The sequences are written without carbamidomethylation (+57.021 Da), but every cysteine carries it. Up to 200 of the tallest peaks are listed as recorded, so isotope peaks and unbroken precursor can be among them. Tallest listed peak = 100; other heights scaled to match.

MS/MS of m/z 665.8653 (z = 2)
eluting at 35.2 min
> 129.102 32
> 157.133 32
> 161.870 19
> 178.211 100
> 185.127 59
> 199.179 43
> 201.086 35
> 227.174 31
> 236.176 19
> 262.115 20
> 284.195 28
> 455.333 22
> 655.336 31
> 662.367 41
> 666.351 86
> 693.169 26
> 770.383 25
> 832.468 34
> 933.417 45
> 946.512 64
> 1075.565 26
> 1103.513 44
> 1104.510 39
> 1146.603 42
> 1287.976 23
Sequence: LAAENGIDLSTVK (prob. 90%)
Mods: none; Precursor error: +1.5 ppm; Matched intensity: 34%; Bond coverage: 5 of 12; Protein: Dihydrolipoamide acetyltransferase component of pyruvate dehydrogenase complex (sucB, I7GD73); Protein positions: 281-293; Neutral mass: 1329.716 Da; Order taken from the database: L1-A2, G6-I7, D8-K13
Labelled peaks: 662.367 y6, 832.468 y8, 946.512 y9, 1075.565 y10, 1146.603 y11, 185.127 b2, 129.102 y1-18, 157.133 a2

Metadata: Taxon: Mycolicibacterium smegmatis. Sample conditions: material: cells; genotype: CarD-FLAG; treatment: anhydrotetracycline induction; dose: 1 ng/mL anhydrotetracycline; time: stationary phase (24 h); medium: Middlebrook 7H9 with 0.2% glycerol and 0.05% Tween 80; extract: anti-FLAG immunoprecipitation eluate. Protease: trypsin. Setup: Orbitrap Fusion Lumos, HCD.